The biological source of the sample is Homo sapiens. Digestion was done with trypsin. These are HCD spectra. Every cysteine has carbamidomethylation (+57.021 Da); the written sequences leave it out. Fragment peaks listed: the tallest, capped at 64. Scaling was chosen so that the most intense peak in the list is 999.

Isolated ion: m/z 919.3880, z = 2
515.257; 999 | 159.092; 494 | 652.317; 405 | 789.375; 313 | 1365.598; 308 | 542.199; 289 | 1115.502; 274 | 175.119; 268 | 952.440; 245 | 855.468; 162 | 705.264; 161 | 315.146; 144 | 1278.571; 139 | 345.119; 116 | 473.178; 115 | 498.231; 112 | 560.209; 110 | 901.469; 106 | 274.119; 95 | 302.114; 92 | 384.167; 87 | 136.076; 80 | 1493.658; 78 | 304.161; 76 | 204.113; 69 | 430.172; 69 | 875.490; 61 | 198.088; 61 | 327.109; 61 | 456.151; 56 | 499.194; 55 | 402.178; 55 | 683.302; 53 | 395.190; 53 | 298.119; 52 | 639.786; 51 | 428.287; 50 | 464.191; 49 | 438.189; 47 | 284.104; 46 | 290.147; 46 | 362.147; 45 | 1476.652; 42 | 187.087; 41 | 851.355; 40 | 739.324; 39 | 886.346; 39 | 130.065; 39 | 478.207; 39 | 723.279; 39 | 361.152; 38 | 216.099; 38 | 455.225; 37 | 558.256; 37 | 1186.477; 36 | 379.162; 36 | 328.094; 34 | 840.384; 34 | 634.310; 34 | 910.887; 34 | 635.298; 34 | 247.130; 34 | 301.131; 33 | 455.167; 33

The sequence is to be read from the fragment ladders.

Neutral mass 1836.761 Da (precursor m/z 919.3880, 2+).

From a start of water plus a proton (19.018), the y ions read from the C-terminal end:
y1 175.119: +156.101 = R
y2 290.147: +115.028 = D
y4 515.257: +225.110 = a gap that could be P + Q
y5 652.317: +137.060 = H
y6 789.375: +137.058 = H
y7 952.440: +163.065 = Y
y8 1115.502: +163.062 = Y
y9 1278.571: +163.069 = Y
y10 1365.598: +87.027 = S
y11 1493.658: +128.060 = Q
Delta (MH+ - last y): 344.11 = a gap, not read here

Reading from the N-terminal end, the b series starts at a proton (1.007):
b? 345.119: +344.112 = a gap, not read here
b? 473.178: +128.059 = Q
b? 560.209: +87.031 = S
b? 723.279: +163.070 = Y
b? 886.346: +163.067 = Y

That gives <344.112>QSYYYHH<225.110>DR; these steps do not settle the rest.

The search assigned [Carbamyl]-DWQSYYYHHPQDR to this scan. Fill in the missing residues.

[Carbamyl]-DW weighs 344.112, for the gap of 344.112.
PQ weighs 225.111, for the gap of 225.110.
Total: 1836.760 Da calculated, 1836.761 Da from the precursor.

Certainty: 0.99
Explained peaks: {"immonium Y": 136.076, "immonium W": 159.092, "y1": 175.119, "internal-QS-H2O": 198.088, "internal-QS": 216.099, "y2": 290.147, "internal-YH": 301.131, "internal-WQ": 315.146, "b2-H2O": 327.109, "b2": 345.119, "internal-QSY-H2O": 361.152, "internal-QSY": 379.162, "internal-WQS-H2O": 384.167, "y6++": 395.190, "internal-WQS": 402.178, "internal-YHH": 438.189, "b3-H2O": 455.167, "b3-NH3": 456.151, "internal-YYH": 464.191, "b3": 473.178, "internal-HPQD": 478.207, "y4-NH3": 498.231, "y4": 515.257, "b4-H2O": 542.199, "y8++": 558.256, "b4": 560.209, "y5-H2O": 634.310, "y5-NH3": 635.298, "y9++": 639.786, "y5": 652.317, "y10++": 683.302, "b5-H2O": 705.264, "b5": 723.279, "y6": 789.375, "b6": 886.346, "y7": 952.440, "y8": 1115.502, "y9": 1278.571, "y10": 1365.598, "y11": 1493.658}